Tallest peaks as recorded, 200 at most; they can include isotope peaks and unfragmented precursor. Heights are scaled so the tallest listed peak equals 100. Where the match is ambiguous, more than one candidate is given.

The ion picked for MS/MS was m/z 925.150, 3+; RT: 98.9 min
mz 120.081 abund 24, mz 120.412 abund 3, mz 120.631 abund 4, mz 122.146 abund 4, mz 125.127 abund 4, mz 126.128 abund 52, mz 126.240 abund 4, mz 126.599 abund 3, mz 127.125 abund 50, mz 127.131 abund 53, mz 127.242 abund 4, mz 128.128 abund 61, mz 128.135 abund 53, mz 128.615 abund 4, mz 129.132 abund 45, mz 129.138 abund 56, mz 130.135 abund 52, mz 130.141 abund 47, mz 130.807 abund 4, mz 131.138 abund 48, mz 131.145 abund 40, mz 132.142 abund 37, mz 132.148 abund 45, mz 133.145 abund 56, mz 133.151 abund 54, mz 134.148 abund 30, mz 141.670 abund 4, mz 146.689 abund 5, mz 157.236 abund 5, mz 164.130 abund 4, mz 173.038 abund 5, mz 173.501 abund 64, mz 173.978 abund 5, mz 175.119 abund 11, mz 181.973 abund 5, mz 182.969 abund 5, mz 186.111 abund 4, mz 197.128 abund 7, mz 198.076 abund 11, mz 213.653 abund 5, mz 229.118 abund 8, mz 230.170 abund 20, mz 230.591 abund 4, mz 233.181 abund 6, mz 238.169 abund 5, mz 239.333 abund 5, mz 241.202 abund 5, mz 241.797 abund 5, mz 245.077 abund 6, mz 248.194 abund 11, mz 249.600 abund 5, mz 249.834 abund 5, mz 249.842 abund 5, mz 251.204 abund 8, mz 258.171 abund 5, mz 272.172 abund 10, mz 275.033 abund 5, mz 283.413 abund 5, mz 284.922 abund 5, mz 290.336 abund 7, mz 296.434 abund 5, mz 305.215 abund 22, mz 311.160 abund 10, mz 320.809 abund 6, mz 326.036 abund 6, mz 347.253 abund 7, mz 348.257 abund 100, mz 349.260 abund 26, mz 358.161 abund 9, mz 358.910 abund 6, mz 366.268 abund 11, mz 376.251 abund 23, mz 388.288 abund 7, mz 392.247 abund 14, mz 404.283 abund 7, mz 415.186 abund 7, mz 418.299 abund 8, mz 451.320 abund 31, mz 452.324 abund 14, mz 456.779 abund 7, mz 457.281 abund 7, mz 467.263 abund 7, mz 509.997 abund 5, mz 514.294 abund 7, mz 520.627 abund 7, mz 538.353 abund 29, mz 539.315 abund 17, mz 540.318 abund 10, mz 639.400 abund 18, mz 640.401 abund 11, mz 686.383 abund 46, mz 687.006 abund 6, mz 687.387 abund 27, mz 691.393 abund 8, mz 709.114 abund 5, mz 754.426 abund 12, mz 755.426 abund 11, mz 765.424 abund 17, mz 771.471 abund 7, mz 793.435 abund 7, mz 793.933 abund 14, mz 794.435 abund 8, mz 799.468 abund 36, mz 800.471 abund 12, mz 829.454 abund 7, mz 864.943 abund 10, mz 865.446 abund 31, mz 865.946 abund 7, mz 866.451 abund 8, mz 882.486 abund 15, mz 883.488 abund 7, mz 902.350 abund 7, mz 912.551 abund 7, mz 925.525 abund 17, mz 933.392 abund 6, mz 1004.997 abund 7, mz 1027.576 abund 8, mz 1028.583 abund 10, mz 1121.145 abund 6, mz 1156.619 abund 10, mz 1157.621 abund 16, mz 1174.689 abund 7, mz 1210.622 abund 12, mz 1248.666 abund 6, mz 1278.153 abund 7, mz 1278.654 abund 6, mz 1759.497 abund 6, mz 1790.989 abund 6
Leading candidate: [TMTpro]-AYFILDEFLM[Oxidation]GGDVQDTSK[TMTpro]
Est. probability: 99%
Could also be: n/a
Calculated monoisotopic mass: 2772.4177 Da; Intensity explained: 67%; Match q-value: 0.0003; Stretches of unproven order: F8-M10, G11-V14
Peak annotations: immonium F (120.081), reporter (126.128), reporter (127.125), reporter (127.131), reporter (128.128), reporter (128.135), reporter (129.132), reporter (129.138), reporter (130.135), reporter (130.141), reporter (131.138), reporter (131.145), reporter (132.142), reporter (132.148), reporter (133.145), reporter (133.151), reporter (134.148), int LD (229.118), int DE (245.077), cleaved tag (305.215), a1 (348.257), a1 isotope (349.260), int LDE (358.161), b1 (376.251), y1 (451.320), y1 isotope (452.324), y2 (538.353), b2 (539.315), b2 isotope (540.318), y3 (639.400), y3 isotope (640.401), b3 (686.383), b3 isotope (687.387), y4 (754.426), y4 isotope (755.426), a4 (771.471), b4 (799.468), b4 isotope (800.471), y5 (882.486), y5 isotope (883.488), b5 (912.551), b6 (1027.576), b6 isotope (1028.583), b7 (1156.619), y9 (1210.622)

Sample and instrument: Derived from Rattus norvegicus. Experimental condition: material: whole brain. Digestion was done with trypsin. Which instrument and fragmentation? Orbitrap Fusion and HCD.